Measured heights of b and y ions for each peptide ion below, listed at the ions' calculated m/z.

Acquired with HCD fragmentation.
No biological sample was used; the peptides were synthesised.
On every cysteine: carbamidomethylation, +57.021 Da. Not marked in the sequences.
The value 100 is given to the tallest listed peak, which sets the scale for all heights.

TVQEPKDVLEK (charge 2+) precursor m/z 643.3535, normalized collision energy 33
147.113 37 = y(1)
201.123 32 = b(2)
276.155 21 = y(2)
329.182 22 = b(3)
389.239 11 = y(3)
414.745 15 = y(7) 2+
458.225 9 = b(4)
488.308 19 = y(4)
543.295 20 = y(9) 2+
592.830 7 = y(10) 2+
603.335 15 = y(5)
683.372 7 = b(6)
731.430 6 = y(6)
798.399 12 = b(7)
828.483 100 = y(7)
897.468 15 = b(8)
957.525 22 = y(8)
1010.552 7 = b(9)
1085.584 20 = y(9)

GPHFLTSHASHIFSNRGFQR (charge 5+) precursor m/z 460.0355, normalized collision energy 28
155.081 5 = b(2)
175.119 6 = y(1)
292.140 5 = b(3)
375.537 1 = y(9) 3+
391.525 2 = b(11) 3+
421.223 7 = y(10) 3+
429.219 14 = b(12) 3+
432.725 37 = y(7) 2+
439.209 8 = b(4)
450.234 4 = y(11) 3+
473.913 10 = y(12) 3+
474.738 2 = b(9) 2+
506.260 100 = y(8) 2+
507.267 19 = y(4)
518.254 5 = b(10) 2+
519.599 26 = y(13) 3+
548.610 13 = y(14) 3+
552.293 5 = b(5)
562.802 22 = y(9) 2+
582.292 12 = y(15) 3+
586.783 10 = b(11) 2+
619.987 8 = y(16) 3+
631.331 9 = y(10) 2+
653.341 2 = b(6)
669.010 4 = y(17) 3+
674.847 16 = y(11) 2+
710.366 17 = y(12) 2+
740.373 3 = b(7)
822.411 2 = y(14) 2+
948.469 1 = b(9)
1035.501 4 = b(10)

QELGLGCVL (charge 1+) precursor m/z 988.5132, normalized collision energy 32
231.170 19 = y(2)
258.108 97 = b(2)
371.193 65 = b(3)
391.201 32 = y(3)
428.214 100 = b(4)
541.298 43 = b(5)
598.320 46 = b(6)
618.328 24 = y(6)
731.412 46 = y(7)
758.350 30 = b(7)
857.419 24 = b(8)

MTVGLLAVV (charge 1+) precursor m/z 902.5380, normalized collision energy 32
217.155 23 = y(2)
233.095 34 = b(2)
288.192 6 = y(3)
332.164 11 = b(3)
389.185 100 = b(4)
502.269 72 = b(5)
615.353 42 = b(6)
686.391 62 = b(7)
785.459 15 = b(8)

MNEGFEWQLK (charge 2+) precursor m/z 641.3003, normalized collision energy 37
147.113 54 = y(1)
246.091 100 = b(2)
260.197 63 = y(2)
375.133 17 = b(3)
388.255 42 = y(3)
432.155 3 = b(4)
574.335 89 = y(4)
703.377 50 = y(5)
850.446 22 = y(6)
907.467 60 = y(7)
1036.510 24 = y(8)
1150.553 16 = y(9)